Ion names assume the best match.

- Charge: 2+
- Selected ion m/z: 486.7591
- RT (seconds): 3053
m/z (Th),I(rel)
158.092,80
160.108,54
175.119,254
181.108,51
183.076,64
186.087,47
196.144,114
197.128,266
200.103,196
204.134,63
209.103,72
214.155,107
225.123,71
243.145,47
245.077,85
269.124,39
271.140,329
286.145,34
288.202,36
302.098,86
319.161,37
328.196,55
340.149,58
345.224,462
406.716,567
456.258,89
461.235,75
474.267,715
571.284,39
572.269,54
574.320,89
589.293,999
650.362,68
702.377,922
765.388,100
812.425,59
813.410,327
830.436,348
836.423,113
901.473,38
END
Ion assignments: y1 175.12, y2 288.20, y3 345.22, y4 474.27, y5 589.29, y6 702.38, y7 830.44, y8 901.47, b3 271.14, y1-NH3 158.09, y3-NH3 328.20, y4-H2O 456.26, y5-H2O 571.28, y5-NH3 572.27, y5-H2O++ 286.15, y7-H2O 812.43, y7-NH3 813.41, y7-H2O++ 406.72, a3 243.15, internal AQ 200.10, internal DE 245.08, internal DEG 302.10
Best match: AAQIDEGLR (99%)
Modifications: none
Elemental formula: C40H69N13O15
Monoisotopic mass: 971.5036 Da
Mass error: +0.0 ppm
Share of listed intensity explained: 80%
Bond coverage: 8 of 8
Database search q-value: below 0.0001
Protein: Membrane protein, putative (SPO2963, Q5LP85)
Position in protein: 26-34
Species: Ruegeria pomeroyi
Neutral mass: 971.504 Da
Order not fixed by the main ion series: none

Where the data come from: The study covers Alteromonas macleodii and Ruegeria pomeroyi DSS-3. Digested with trypsin. The mass spectrometer was Orbitrap Fusion.